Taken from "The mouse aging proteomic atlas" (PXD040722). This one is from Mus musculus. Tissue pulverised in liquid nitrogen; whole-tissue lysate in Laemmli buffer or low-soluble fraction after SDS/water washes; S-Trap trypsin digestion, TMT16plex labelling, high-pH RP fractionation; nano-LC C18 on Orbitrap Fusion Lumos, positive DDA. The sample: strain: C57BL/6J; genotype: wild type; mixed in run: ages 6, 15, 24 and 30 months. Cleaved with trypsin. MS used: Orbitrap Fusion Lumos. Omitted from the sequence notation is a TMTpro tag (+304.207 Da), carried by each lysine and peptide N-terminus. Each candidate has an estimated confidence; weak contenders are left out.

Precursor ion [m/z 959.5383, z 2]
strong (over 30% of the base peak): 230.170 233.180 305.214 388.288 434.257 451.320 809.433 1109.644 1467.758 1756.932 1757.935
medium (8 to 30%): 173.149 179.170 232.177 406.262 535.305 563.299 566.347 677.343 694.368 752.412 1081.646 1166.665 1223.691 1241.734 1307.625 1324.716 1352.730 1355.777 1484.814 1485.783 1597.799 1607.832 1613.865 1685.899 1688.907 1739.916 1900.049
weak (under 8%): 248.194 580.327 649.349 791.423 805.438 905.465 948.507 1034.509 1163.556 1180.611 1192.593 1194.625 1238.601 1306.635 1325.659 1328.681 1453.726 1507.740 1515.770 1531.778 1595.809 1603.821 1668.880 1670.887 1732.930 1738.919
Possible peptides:
1. EENKGGEDK (confidence 99%)
Mods: only the fixed ones
Molecular formula: C63[13C]21H139N15[15N]6O28
Monoisotopic mass: 1917.0625 Da
Precursor error: -0.2 ppm
Intensity explained: 51%
Bonds covered: 8 of 8
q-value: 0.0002
Source protein: 14-3-3 protein epsilon (Ywhae, P62259)
Residues: 70-78
Species: Mus musculus
Order not shown by the fragments: none
Annotated peaks:
| m/z | ion |
|---|---|
| 305.214 | intact tag |
| 406.262 | a(1) |
| 434.257 | b(1) |
| 451.320 | y(1) |
| 535.305 | a(2) |
| 563.299 | b(2) |
| 566.347 | y(2) |
| 649.349 | a(3) |
| 677.343 | b(3) |
| 752.412 | y(4) |
| 791.423 | y(5)-H2O |
| 809.433 | y(5) |
| 1081.646 | a(4) |
| 1109.644 | b(4) |
| 1166.665 | b(5) |
| 1223.691 | b(6) |
| 1241.734 | y(6) |
| 1352.730 | b(7) |
| 1355.777 | y(7) |
| 1467.758 | b(8) |
| 1484.814 | y(8) |